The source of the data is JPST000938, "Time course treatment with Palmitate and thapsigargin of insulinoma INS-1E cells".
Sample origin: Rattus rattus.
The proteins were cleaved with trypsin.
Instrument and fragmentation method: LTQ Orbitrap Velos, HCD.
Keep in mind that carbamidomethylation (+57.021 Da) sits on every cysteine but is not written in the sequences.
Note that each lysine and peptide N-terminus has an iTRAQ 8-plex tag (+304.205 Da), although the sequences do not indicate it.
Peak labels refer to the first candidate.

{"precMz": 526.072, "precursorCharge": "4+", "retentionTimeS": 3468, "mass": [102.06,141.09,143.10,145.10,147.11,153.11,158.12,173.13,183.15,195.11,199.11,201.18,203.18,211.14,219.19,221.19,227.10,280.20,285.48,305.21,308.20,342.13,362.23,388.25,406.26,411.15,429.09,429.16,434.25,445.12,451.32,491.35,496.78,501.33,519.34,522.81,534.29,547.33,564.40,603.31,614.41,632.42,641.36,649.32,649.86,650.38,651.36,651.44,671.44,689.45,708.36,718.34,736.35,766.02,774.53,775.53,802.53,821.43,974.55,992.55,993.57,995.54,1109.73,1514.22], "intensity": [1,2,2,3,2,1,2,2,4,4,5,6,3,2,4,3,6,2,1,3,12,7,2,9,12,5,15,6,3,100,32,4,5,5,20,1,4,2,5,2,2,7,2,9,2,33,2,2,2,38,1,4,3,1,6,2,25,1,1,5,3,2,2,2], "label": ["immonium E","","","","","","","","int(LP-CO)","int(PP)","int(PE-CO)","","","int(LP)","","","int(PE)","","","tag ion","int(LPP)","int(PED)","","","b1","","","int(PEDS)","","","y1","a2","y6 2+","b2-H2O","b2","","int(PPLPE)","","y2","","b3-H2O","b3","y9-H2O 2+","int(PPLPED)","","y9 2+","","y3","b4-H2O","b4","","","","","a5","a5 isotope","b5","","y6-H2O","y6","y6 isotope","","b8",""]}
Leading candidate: TLLGLPPLPEDSIK, 0.99
PTMs: only the fixed ones; Matched intensity: 59%; Bond coverage: 9 of 13; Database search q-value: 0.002; Observed mass: 2100.259 Da